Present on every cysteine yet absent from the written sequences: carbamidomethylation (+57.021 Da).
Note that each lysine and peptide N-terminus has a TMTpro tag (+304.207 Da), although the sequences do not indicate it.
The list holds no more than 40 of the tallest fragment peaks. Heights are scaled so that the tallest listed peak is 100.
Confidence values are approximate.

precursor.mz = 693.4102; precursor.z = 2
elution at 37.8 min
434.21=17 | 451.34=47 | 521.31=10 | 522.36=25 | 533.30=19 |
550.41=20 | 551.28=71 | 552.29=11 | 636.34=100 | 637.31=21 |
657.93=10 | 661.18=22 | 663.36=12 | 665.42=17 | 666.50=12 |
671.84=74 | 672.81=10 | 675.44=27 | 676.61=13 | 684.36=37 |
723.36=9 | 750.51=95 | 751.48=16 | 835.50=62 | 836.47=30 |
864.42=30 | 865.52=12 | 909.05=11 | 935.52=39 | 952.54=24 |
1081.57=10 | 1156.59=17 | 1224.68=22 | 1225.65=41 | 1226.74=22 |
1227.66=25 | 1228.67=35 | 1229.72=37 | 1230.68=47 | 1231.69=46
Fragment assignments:
- 451.34: y1
- 550.41: y2
- 663.36: y3
- 750.51: y4
- 865.52: y5
- 952.54: y6
- 434.21: b1
- 521.31: b2
- 636.34: b3
- 723.36: b4
- 935.52: b6
- 533.30: y2-NH3
- 684.36: p-H2O(2+)
- 637.31: b3 M+1
- 751.48: y4 M+1
Peptide matches:
1. ESN[+0.9840]SIVK | 0.98
Mods: deamidation on N3; Formula: C48[13C]14H106N10[15N]4O20; Calculated mass: 1384.8059 Da; Intensity explained: 40%; Source protein: Coatomer subunit beta' (COPB2, P35606); Protein positions: 407-413; Protein's organism: Homo sapiens; Measured neutral mass: 1384.806 Da

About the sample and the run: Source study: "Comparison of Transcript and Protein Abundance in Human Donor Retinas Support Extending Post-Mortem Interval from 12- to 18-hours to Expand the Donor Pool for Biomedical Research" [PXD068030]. This one is from Homo sapiens. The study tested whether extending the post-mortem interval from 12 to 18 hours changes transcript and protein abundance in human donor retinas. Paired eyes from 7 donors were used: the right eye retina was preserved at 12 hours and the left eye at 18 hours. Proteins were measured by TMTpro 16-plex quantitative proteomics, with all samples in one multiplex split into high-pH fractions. Sample details: material: retina (macular punch inferior to fovea); mixed in multiplex: post-mortem interval 12 h and 18 h, 7 donors; fraction: high pH fraction 21% acetonitrile. The peptides come from proteins digested with trypsin. Setup: Orbitrap Eclipse, CID. Fragment m/z values are accurate only to about 0.5.